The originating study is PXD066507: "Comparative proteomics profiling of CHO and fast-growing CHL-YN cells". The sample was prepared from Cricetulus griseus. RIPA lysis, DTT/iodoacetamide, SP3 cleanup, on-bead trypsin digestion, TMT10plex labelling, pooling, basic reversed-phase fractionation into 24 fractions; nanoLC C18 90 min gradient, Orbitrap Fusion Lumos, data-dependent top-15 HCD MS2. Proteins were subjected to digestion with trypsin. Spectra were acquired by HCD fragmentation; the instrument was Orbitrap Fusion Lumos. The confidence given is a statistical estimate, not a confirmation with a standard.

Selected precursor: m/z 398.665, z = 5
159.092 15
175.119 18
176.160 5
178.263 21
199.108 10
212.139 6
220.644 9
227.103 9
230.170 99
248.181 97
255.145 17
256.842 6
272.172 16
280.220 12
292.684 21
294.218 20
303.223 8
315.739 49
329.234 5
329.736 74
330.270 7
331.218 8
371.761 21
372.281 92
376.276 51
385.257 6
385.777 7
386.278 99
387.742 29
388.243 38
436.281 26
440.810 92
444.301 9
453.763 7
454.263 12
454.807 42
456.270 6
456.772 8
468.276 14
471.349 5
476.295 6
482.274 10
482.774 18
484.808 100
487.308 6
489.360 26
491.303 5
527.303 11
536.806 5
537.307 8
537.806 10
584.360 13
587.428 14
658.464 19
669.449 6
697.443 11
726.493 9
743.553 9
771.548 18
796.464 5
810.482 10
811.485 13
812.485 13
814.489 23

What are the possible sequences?
(tmt)-K(tmt)ALHIPEK(tmt)LPR, 99%

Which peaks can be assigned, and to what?
y_1 (175.119) | PE-CO internal (199.108) | PE internal (227.103) | tag ion (230.170) | y_2-NH3 (255.145) | y_2 (272.172) | b_1^2 (294.218) | b_2^2 (329.736) | y_4^2 (371.761) | y_3 (385.257) | b_3^2 (386.278) | y_5^2 (436.281) | b_4^2 (454.807) | K(tmt)L internal (471.349) | y_6-NH3^2 (476.295) | y_6^2 (484.808) | EK(tmt) internal (487.308) | PEK(tmt) internal (584.360) | b_1 (587.428) | b_2 (658.464) | IPEK(tmt) internal (697.443) | a_3 (743.553) | b_3 (771.548)

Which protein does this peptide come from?
Carboxypeptidase (Ctsa, A0A8C2MCT4), residues 361 to 371; number of other genes with the same peptide: 1.

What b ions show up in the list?
b1, b2, b3 and b4.

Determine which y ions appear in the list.
y1, y2, y3, y4, y5 and y6.

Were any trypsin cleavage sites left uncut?
Yes, 2: after K1 and K8.